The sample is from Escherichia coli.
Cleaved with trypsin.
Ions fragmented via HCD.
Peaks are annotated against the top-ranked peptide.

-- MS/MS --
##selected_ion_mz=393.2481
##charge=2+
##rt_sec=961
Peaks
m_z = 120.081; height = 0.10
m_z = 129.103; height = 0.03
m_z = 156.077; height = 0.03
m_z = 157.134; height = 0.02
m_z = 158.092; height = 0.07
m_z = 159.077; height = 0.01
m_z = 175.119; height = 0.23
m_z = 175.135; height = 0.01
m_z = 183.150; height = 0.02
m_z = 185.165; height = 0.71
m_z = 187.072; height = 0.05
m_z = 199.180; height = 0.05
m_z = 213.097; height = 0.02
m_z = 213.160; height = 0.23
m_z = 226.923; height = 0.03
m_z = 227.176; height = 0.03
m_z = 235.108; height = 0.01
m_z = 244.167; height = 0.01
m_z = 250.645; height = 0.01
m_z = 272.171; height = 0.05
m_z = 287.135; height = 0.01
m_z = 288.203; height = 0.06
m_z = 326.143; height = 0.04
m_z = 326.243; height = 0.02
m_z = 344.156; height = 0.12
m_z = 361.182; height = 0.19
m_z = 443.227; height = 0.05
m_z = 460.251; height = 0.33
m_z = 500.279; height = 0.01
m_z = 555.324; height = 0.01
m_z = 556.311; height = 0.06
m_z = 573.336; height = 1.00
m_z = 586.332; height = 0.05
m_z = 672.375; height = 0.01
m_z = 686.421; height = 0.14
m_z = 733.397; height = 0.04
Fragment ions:
| m/z | ion |
|---|---|
| 175.119 | y1 +R |
| 361.182 | y3 +GE |
| 460.251 | y4 +V |
| 573.336 | y5 +L |
| 686.421 | y6 +I |
| 213.160 | b2 +VI |
| 326.243 | b3 +L |
| 158.092 | y1-NH3 |
| 287.135 | y2-NH3 |
| 344.156 | y3-NH3 |
| 443.227 | y4-NH3 |
| 555.324 | y5-H2O |
| 556.311 | y5-NH3 |
| 185.165 | a2 |
| 159.077 | int GE-CO |
| 187.072 | int GE |
| 199.180 | int IL-CO |
| 227.176 | int IL |
Peptide candidates:
1. VILVGER | 0.99
PTMs: none
Error: +1.2 ppm
Cleavages seen: 5 of 6
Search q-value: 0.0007
Protein: Putative Lon protease homolog (ycbZ, P75867)
Residues: 204-210
Species: Escherichia coli
Measured neutral mass: 784.482 Da
Order not shown by the fragments: G5-E6